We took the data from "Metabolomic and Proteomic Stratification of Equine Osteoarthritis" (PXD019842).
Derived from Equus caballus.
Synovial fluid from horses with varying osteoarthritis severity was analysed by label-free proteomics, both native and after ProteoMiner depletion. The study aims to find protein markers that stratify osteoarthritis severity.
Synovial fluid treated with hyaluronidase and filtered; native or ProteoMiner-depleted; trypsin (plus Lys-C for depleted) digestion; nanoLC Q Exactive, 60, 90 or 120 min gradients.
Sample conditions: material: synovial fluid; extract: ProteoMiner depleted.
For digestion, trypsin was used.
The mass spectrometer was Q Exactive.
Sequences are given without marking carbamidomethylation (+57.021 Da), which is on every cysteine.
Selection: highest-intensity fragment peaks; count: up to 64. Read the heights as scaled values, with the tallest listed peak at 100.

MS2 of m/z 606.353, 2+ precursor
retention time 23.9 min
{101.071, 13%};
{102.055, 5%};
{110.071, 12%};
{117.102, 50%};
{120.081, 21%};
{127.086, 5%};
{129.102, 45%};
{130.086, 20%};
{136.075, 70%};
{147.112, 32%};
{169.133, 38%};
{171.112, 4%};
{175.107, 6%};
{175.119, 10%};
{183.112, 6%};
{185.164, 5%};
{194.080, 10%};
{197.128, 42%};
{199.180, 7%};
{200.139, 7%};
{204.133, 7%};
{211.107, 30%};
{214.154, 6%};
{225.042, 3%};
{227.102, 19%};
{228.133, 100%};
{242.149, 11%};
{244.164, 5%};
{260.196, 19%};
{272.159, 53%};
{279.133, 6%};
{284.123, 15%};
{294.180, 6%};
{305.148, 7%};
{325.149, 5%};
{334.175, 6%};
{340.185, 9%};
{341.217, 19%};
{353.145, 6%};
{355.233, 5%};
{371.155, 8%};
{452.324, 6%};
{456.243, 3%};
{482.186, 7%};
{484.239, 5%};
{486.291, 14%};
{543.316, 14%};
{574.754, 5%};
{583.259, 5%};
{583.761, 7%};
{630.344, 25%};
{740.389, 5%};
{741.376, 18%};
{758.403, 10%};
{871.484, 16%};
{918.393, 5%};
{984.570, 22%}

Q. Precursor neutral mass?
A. The expression (m/z − 1.00728) × 2 evaluates to 1210.691 Da.

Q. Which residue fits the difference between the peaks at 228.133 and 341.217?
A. The observed gap, 113.084, agrees with the residue mass of leucine or isoleucine (L/I), 113.084.

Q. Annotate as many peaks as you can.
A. 101.071: imm. Q, 102.055: imm. E, 129.102: y1-H2O, 130.086: y1-NH3, 147.112: y1, 200.139: a2, 211.107: b2-NH3, 214.154: QL-CO internal, 227.102: PE internal, 228.133: b2, 242.149: QL internal, 260.196: y2, 272.159: y5++, 284.123: GPE internal, 340.185: PEL internal, 341.217: b3, 355.233: QLI internal, 371.155: SGPE internal, 486.291: y4, 543.316: y5, 630.344: y6, 740.389: y7-H2O, 741.376: y7-NH3, 758.403: y7, 871.484: y8, 984.570: y9

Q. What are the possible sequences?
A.
* VQLIQSGPELK [firm, 99%]

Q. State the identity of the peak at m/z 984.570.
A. It is y9 at m/z 984.570: the last 9 residues (LIQSGPELK), charge 1+.

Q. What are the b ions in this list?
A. b2 and b3.

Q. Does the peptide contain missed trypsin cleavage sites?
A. Count: 0.